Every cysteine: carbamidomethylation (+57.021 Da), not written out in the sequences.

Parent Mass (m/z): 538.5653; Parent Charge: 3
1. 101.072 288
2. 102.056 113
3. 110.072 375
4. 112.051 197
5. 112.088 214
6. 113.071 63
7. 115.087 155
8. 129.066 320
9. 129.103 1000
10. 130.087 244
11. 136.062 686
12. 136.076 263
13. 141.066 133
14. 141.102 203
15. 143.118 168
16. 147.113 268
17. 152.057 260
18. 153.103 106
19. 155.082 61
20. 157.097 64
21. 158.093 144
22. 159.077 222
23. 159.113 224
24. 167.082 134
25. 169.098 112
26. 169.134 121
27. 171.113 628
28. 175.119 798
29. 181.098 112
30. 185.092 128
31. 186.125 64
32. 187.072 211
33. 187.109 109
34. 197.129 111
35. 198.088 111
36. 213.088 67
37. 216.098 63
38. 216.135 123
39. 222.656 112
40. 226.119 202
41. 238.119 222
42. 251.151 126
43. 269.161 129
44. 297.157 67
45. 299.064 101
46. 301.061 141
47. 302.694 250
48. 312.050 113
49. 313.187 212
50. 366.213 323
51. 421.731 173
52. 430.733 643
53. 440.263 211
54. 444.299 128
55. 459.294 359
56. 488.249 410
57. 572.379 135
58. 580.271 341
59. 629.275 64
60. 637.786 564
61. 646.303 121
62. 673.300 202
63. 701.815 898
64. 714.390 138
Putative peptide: LGADS[Phospho]DDEGTEIRR [firm]
PTMs: phosphorylation on S5
Backbone bonds with an ion: 6 of 13
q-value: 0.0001
Source protein: TORC1 subunit TCO89 (NCU04795, Q7S6P0)
Residues: 444-457
Taxon: Neurospora crassa
Precursor neutral mass: 1612.674 Da
Residues whose order the peaks leave open: L1-G2, A3-D6, G9-E11, I12-R13
Labelled peaks: 102.056 (immonium E), 112.088 (immonium R-17), 143.118 (a2), 153.103 (b2-18), 158.093 (y1-17), 171.113 (b2), 175.119 (y1), 222.656 (y3^2+), 366.213 (y6^2+), 421.731 (y7-18^2+), 430.733 (y7^2+), 488.249 (y8^2+), 580.271 (y10-98^2+), 637.786 (y11-98^2+), 673.300 (y12-98^2+), 701.815 (y13-98^2+), 714.390 (y6-17)

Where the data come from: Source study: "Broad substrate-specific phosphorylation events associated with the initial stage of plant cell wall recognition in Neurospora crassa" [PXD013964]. The biological source of the sample is Neurospora crassa. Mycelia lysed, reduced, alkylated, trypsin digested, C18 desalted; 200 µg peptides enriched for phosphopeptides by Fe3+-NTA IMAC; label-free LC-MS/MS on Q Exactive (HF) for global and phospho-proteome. Sample conditions: strain: FGSC 2489; genotype: wild type; medium: Vogel's salts, pre-grown on 2% sucrose; treatment: D-galacturonic acid + L-rhamnose; dose: 1 mM each; time: 2 minute; extract: IMAC phosphopeptide enrichment. The sample was digested using trypsin.